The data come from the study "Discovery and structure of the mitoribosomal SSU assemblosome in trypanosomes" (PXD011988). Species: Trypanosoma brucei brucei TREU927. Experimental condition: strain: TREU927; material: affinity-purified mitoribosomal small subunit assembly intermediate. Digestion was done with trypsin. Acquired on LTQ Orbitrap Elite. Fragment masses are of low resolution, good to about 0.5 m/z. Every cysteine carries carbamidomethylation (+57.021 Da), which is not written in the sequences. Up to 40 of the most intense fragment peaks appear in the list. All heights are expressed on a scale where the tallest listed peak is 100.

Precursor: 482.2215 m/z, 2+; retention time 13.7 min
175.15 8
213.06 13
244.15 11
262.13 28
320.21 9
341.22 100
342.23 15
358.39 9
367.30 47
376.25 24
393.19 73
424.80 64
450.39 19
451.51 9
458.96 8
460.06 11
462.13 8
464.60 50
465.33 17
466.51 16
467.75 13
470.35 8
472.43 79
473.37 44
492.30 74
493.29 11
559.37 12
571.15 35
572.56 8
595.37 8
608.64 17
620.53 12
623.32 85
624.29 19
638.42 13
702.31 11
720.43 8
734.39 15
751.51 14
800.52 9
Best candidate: DPQMVMSR [high]
Calculated monoisotopic mass: 962.4314 Da; Error: -3.0 ppm; Share of listed intensity explained: 57%; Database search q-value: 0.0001; Protein match: Uncharacterized protein (Tb04.3I12.370, Q583E9); Residues: 58-65; Organism: Trypanosoma brucei; Neutral mass: 962.428 Da; Order not fixed by the main ion series: none
Peak labels: 341.22 -> b3 | 623.32 -> y5 | 492.30 -> y4 | 393.19 -> y3 | 424.80 -> y7++ | 571.15 -> b5 | 262.13 -> y2 | 376.25 -> y6++ or y3-NH3 | 624.29 -> y5 isotope | 734.39 -> y6-NH3 | 751.51 -> y6 | 213.06 -> b2 | 702.31 -> b6 | 244.15 -> y2-H2O | 493.29 -> y4 isotope | 175.15 -> y1